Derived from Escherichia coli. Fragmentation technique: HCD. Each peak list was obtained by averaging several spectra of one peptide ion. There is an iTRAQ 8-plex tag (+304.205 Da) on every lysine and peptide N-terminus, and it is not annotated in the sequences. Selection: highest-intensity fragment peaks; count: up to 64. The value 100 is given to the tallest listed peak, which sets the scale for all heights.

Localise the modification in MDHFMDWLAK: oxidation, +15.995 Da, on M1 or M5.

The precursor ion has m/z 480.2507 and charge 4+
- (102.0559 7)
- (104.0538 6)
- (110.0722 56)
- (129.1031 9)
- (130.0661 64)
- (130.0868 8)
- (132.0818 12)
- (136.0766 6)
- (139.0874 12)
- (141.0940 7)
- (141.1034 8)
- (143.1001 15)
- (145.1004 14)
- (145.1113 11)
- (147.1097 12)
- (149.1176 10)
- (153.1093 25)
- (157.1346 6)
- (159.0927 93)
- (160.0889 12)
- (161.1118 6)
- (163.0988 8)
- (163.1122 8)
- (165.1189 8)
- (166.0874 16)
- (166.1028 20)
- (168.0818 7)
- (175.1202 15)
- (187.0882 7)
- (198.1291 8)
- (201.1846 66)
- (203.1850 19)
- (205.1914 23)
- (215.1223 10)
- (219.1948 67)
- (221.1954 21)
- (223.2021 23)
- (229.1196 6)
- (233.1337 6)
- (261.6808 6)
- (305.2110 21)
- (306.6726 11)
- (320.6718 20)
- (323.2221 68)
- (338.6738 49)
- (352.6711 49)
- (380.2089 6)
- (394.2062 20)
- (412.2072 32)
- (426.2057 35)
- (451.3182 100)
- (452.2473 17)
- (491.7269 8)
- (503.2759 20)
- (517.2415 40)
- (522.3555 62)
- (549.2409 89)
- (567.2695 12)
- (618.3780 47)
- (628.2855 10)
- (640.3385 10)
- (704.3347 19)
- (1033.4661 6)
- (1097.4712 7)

It sits on M1: M[+15.9949]DHFMDWLAK. The observation of b3^2+ at 352.6711, b4^2+ at 426.2057 and b3 at 704.3347 is consistent with M1 and inconsistent with M5.

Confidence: 0.99
Assignments: 451.32 [y1], 522.36 [y2], 261.68 [y2^2+], 452.25 [b1], 704.33 [b3], 352.67 [b3^2+], 426.21 [b4^2+], 491.73 [b5^2+], 1097.47 [b6], 549.24 [b6^2+], 503.28 [b2-CH4SO], 640.34 [b3-CH4SO], 1033.47 [b6-CH4SO], 104.05 [M immonium], 110.07 [H immonium], 159.09 [W immonium], 305.21 [intact tag]